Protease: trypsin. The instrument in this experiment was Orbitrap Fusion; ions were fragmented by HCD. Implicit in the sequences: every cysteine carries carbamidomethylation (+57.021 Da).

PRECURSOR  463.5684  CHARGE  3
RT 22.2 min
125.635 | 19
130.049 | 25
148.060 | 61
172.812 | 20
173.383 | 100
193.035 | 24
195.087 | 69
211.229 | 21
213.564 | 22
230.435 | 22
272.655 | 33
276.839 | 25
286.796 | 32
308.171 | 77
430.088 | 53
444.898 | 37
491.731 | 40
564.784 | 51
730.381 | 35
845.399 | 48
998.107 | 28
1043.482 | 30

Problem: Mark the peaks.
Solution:
- y1+ +E, 148.060
- y6+, 730.381
- y7+ +D, 845.399
- y8++ +H, 491.731
- b2+ +GH, 195.087
- b3+ +I, 308.171
- b5++ +VH, 272.655
- b10++, 564.784
- y1-H2O+, 130.049

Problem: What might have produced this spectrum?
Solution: GHIVHDDRPTLE
Confidence in the match: confident

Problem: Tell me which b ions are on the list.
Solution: b2, b3, b5 and b10.

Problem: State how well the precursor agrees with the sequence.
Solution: Computed m/z 463.5688, giving -0.8 ppm error.

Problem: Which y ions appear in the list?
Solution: y1, y6, y7 and y8.